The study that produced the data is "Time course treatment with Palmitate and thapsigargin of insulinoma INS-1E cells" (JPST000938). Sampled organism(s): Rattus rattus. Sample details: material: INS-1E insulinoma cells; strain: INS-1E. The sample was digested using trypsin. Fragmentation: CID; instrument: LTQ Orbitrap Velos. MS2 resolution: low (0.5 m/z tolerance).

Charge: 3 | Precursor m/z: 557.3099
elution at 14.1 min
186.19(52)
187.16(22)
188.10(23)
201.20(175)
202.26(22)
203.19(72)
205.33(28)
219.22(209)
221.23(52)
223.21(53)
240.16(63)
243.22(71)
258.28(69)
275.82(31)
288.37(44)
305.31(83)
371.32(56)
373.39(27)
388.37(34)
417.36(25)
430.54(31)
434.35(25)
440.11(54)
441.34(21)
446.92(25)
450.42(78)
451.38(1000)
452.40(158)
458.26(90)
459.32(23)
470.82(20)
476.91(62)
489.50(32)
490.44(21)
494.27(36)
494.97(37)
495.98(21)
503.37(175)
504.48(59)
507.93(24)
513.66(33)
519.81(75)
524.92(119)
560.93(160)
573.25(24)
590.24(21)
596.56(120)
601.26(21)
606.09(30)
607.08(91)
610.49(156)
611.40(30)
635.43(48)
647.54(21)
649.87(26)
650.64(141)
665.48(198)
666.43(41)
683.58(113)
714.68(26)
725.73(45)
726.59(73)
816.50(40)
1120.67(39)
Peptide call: [Acetyl]-AEQSDK[iTRAQ8plex]DVK[iTRAQ8plex]
How sure: 0.99
Chemical formula: C57[13C]14H120N18[15N]2O25
Bonds covered: 7 of 8
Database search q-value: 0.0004
Stretches of unproven order: A1-E2
Annotated peaks: y1 451.38, y3 665.48, y5^2 607.08, y6^2 650.64, y7^2 714.68, b2 243.22, b3 371.32, b4 458.26, b5 573.25, b6^2 503.37, b7 1120.67, b7^2 560.93, b8^2 610.49, y3-H2O 647.54, y1 13C 452.40, b4 13C 459.32, y3 13C 666.43